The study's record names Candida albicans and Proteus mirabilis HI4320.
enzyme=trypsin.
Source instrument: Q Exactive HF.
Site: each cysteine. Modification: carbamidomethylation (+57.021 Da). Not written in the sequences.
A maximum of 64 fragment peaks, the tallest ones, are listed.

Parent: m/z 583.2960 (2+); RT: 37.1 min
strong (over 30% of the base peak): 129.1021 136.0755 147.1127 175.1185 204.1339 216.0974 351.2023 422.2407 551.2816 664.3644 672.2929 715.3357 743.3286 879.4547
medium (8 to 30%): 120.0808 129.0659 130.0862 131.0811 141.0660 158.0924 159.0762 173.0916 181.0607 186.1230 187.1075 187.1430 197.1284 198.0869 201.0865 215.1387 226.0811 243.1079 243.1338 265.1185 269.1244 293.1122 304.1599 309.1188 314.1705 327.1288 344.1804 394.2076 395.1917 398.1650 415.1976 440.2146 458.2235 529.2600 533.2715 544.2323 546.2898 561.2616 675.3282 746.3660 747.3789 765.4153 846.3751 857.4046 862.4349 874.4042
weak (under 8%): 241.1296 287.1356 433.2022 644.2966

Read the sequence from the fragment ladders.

The precursor's neutral mass is 1164.577 Da, given m/z 583.2960 and charge 2+.

y series | from C-terminus | start H2O + H+ (19.018):
y1 147.1127: +128.0949 = K
y2 204.1339: +57.0212 = G
y3 351.2023: +147.0684 = F
y4 422.2407: +71.0384 = A
y5 551.2816: +129.0409 = E
y6 664.3644: +113.0828 = L/I
y7 765.4153: +101.0509 = T
y8 879.4547: +114.0394 = N
How far from the last y ion to MH+? 286.13 = a gap, not read here

From a start of one proton (1.007), the b ions read from the N-terminal end:
b2 159.0762: +158.0689 = perhaps A + S, or G + T (order unknown)
b3 287.1356: +128.0594 = Q

Combined: [158.0689]QNTLEAFGK. These steps give only the mass of each gap. L stands for leucine or isoleucine, which have the same mass.

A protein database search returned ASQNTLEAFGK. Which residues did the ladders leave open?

158.0689 Da is AS, whose residues add up to 158.069.
Peptide mass: 1164.578 Da (calculated).

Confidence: confident, 99%
Peak annotations:
120.08,immonium F
129.10,y1-H2O+
130.09,y1-NH3+
131.08,a2+
141.07,b2-H2O+
147.11,y1+
159.08,b2+
173.09,internal EA-CO
186.12,y2-H2O+
187.11,y2-NH3+
187.14,internal TL-CO
197.13,internal TL-H2O
198.09,internal SQ-H2O
201.09,internal EA
204.13,y2+
215.14,internal TL
216.10,internal SQ
243.11,internal QN
243.13,internal LE
269.12,b3-H2O+
287.14,b3+
314.17,internal LEA
344.18,internal TLE
351.20,y3+
422.24,y4+
458.22,internal NTLE
533.27,y5-H2O+
551.28,y5+
664.36,y6+
765.42,y7+
862.43,y8-NH3+
879.45,y8+
Probably co-isolated: REEEQAMQAEIEER, 3+, precursor 583.27. Ions: y1+ 175.12, y2+ 304.16, y3+ 433.20, b4+ 544.23, y4+ 546.29, b5+ 672.29, y5+ 675.33, b6+ 743.33, y6+ 746.37